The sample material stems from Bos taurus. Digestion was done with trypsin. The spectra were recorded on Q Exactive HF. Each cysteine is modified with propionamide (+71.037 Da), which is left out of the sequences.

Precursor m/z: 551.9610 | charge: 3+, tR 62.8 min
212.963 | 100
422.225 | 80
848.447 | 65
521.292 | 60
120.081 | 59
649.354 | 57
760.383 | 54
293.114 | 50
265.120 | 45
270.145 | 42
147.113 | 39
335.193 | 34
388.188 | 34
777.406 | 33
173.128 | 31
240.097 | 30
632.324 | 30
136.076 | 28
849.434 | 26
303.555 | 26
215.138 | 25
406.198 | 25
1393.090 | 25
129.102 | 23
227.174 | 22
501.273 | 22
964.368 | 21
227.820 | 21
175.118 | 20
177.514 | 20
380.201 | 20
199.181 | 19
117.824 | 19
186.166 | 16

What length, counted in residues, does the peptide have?
The peptide is 15 residues long.

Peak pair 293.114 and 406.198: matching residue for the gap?
Between the peaks lies a gap of 113.084, matching leucine or isoleucine (L/I), for which the residue mass is 113.084.

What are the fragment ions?
y1-H2O = 129.102 | Imm-Y = 136.076 | y1 = 147.113 | int II-CO = 199.181 | int II = 227.174 | a2 = 265.120 | b2 = 293.114 | y3 = 335.193 | y7-H2O(2+) = 380.201 | b3-H2O = 388.188 | b3 = 406.198 | y4 = 422.225 | b4-H2O = 501.273 | y5 = 521.292 | y6-NH3 = 632.324 | y6 = 649.354 | y7-NH3 = 760.383 | y7 = 777.406 | y8 = 848.447

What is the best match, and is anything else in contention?
EYIISSLAQQVSSTK
Chance of being right: 99%
Close rivals: n/a